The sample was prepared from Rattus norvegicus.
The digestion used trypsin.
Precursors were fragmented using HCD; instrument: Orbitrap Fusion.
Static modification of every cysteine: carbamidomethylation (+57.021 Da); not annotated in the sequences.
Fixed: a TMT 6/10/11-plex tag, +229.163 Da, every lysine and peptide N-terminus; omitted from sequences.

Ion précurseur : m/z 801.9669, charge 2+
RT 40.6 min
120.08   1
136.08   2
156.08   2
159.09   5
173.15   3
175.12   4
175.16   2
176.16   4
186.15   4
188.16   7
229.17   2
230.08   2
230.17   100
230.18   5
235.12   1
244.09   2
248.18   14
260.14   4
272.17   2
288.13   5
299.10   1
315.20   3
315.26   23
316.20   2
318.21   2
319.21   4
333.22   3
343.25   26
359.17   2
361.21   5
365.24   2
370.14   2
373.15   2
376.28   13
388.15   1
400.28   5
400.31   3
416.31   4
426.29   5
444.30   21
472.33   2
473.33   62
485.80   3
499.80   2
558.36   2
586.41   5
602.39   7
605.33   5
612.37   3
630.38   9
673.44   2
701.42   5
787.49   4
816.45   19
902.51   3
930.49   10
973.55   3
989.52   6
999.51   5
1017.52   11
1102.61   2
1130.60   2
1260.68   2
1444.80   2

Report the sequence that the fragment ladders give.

The neutral mass of the precursor (m/z 801.9669, 2+) is 1601.919 Da.

The y ladder begins at 19.018 (water plus a proton) and is read from the C-terminus:
y1 376.28: +357.26 = K(+229.16)
y2 473.33: +97.05 = P
y3 586.41: +113.08 = L/I
y4 673.44: +87.03 = S
y5 787.49: +114.05 = N
y6 902.51: +115.02 = D
y7 973.55: +71.04 = A
y9 1260.68: +287.13 = a gap, perhaps M + R, or T + W
Last y -> MH+ (whole peptide): 342.25 = L/I with the terminal +229.16

Start at 1.007 (a proton) and follow the b series from the N-terminus:
b1 343.25: +342.24 = L/I with the terminal +229.16
b2 444.30: +101.05 = T
b3 630.38: +186.08 = W
b4 701.42: +71.04 = A
b5 816.45: +115.03 = D
b6 930.49: +114.04 = N
b7 1017.52: +87.03 = S
b8 1130.60: +113.08 = L/I
Last b -> MH+ - H2O (whole peptide): 454.32 = a gap, perhaps K(+229.16) + P

Match: ITWADNSLPK, calculated mass 1601.918 Da. The ladders do not distinguish L from I.

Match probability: 99%
Assignments: [(159.09, "W immonium"), (230.08, "int DN"), (230.17, "intact tag"), (260.14, "int TW-CO"), (288.13, "int TW"), (315.26, "a1"), (343.25, "b1"), (359.17, "int TWA"), (373.15, "int WAD"), (376.28, "y1"), (388.15, "int ADNS"), (416.31, "a2"), (426.29, "b2-H2O"), (444.30, "b2"), (473.33, "y2"), (586.41, "y3"), (602.39, "a3"), (612.37, "b3-H2O"), (630.38, "b3"), (673.44, "y4"), (701.42, "b4"), (787.49, "y5"), (816.45, "b5"), (902.51, "y6"), (930.49, "b6"), (973.55, "y7"), (989.52, "a7"), (999.51, "b7-H2O"), (1017.52, "b7"), (1102.61, "a8"), (1130.60, "b8"), (1260.68, "y9")]